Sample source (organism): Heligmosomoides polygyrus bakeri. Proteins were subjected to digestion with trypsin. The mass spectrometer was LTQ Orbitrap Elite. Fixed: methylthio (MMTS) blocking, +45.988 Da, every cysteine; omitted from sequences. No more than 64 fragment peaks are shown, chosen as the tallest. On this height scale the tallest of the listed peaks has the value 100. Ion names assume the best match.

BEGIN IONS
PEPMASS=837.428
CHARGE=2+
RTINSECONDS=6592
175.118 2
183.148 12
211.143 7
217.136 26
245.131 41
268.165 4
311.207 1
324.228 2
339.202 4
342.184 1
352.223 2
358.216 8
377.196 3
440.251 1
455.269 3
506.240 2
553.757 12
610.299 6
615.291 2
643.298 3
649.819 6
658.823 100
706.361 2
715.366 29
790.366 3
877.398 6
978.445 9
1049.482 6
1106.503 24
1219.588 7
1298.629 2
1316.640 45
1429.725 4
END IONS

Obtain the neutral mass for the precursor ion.
M = (m/z − 1.00728) × 2 = 1672.841 Da.

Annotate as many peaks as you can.
658.82 = y12++ | 1316.64 = y12+ | 245.13 = b2+ | 715.37 = y13++ | 217.14 = a2+ | 1106.50 = y10+ | 183.15 = internal LP-CO | 553.76 = y10++ | 978.45 = y8+ | 358.22 = b3+ | 211.14 = internal LP | 1219.59 = y11+ | 649.82 = y12-H2O++ | 610.30 = y11++ | 1049.48 = y9+ | 877.40 = y7+ | 339.20 = internal PIGA | 268.17 = internal PIG | 1429.73 = y13+ | 643.30 = y5+ | 455.27 = b4+ | 790.37 = y6+ | 377.20 = y3+ | 506.24 = y4+ | 175.12 = y1+ | 1298.63 = y12-H2O+ | 706.36 = y13-H2O++ | 324.23 = internal ILP | 440.25 = internal PIGAT

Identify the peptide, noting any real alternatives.
MILPIGATSFHEAMR (99%)

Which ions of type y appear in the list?
y1, y3, y4, y5, y6, y7, y8, y9, y10, y11, y12 and y13.

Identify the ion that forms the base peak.
m/z 658.823 is identified as y12++, representing the last 12 residues (PIGATSFHEAMR), charge 2+.

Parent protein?
Enolase (HPBE_LOCUS19274, A0A183GB30), residues 169 to 183.